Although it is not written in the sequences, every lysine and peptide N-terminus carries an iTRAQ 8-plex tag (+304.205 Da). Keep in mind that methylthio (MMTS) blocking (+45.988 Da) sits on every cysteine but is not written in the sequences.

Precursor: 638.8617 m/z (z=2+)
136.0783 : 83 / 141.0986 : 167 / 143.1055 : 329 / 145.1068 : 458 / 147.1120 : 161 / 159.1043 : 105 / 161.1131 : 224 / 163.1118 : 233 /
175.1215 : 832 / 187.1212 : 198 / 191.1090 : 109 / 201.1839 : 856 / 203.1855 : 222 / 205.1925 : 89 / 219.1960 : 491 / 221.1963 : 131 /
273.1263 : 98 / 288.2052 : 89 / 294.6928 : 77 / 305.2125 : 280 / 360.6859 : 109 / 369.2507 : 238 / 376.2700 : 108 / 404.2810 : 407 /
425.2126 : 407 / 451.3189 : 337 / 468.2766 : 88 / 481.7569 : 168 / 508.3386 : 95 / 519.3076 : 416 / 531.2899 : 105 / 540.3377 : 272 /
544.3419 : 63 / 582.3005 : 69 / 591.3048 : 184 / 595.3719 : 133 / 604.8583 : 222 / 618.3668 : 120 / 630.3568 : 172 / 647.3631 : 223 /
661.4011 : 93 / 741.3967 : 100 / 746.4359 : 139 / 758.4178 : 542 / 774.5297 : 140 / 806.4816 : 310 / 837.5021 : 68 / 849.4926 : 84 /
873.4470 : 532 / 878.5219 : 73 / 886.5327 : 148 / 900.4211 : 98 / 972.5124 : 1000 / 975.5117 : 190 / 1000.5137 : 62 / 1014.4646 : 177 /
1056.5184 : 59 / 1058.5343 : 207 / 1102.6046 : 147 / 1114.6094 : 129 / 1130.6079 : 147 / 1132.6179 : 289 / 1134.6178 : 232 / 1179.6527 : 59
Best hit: VDQVQLDR, firm, 99%
Intensity explained: 27%; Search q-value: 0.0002; Precursor neutral mass: 1275.709 Da; Stretches of unproven order: Q5-D7
Annotation: 175.12 y1, 305.21 cleaved tag, 404.28 b1, 519.31 b2, 531.29 y4, 630.36 y5, 647.36 b3, 741.40 y6-NH3, 746.44 b4, 758.42 y6, 873.45 y7, 1102.60 b7

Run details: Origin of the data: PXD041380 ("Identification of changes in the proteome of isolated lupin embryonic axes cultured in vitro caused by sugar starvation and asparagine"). Species listed for the study: Lupinus albus and Lupinus mutabilis. Conditions of this sample: material: embryonic axes; time: 96 h in vitro culture; medium: Heller medium. Peptides were produced with trypsin as the protease. Spectra from Q Exactive.